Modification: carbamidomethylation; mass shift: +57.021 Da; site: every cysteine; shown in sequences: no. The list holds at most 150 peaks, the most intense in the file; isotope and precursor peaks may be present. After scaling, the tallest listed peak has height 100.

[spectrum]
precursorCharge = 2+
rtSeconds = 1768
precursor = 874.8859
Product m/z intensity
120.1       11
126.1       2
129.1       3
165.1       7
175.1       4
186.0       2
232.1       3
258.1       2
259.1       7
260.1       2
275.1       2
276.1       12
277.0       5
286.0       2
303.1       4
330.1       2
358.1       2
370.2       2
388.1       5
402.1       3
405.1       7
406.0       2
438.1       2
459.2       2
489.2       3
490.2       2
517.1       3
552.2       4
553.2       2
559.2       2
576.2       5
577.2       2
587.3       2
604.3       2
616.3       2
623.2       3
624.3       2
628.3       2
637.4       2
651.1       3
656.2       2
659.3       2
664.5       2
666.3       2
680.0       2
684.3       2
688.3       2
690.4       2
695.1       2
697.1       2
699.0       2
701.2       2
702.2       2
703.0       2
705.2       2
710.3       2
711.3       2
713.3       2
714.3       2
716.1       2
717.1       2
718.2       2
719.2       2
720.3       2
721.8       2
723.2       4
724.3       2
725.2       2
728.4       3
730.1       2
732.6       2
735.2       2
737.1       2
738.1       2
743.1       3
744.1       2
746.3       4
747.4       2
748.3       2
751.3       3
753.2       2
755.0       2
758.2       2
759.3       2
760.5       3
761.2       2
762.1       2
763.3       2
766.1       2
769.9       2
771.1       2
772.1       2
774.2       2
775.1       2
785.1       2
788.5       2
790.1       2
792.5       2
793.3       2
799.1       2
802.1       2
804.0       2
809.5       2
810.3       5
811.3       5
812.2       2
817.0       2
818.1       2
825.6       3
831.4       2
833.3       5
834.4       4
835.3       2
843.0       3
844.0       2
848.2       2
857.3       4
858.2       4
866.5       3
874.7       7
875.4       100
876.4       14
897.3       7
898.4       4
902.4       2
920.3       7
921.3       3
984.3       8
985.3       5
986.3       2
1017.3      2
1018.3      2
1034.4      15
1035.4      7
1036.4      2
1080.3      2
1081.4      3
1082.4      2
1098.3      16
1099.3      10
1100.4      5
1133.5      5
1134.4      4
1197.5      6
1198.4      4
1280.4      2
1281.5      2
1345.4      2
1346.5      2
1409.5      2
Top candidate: FQEM(ox)VNSSSM(ox)SSVQR 0.99
Mods: oxidation on M4 and oxidation on M10
Formula: C69H113N21O28S2
Calculated mass: 1747.7505 Da
Precursor error: +3.8 ppm
Explained intensity: 26%
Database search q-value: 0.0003
Order not fixed by the main ion series: F1-Q2
Peak identities: y1 at 175.1, y2 at 303.1, y3 at 402.1, y4 at 489.2, y5 at 576.2, y6 at 723.2, y7 at 810.3, y8 at 897.3, y9 at 984.3, y10 at 1098.3, y11 at 1197.5, b2 at 276.1, b3 at 405.1, b4 at 552.2, b5 at 651.1, y2-NH3 at 286.0, y5-NH3 at 559.2, y10-NH3 at 1081.4, b2-H2O at 258.1, b2-NH3 at 259.1, b3-NH3 at 388.1, a5 at 623.2, b3 M+1 at 406.0, b4 M+1 at 553.2, y5 M+1 at 577.2, y6 M+1 at 724.3, y8 M+1 at 898.4, y9 M+1 at 985.3, y10-NH3 M+1 at 1082.4, y10 M+1 at 1099.3, y11 M+1 at 1198.4

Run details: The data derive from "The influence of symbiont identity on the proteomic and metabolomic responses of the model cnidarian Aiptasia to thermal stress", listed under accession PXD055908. Derived from Exaiptasia diaphana. Sample conditions: material: host tissue fraction (symbionts removed). Protein digestion was performed with trypsin. Fragment spectra were generated by HCD and measured on Orbitrap Fusion Lumos. Fragment tolerance: 0.5 m/z.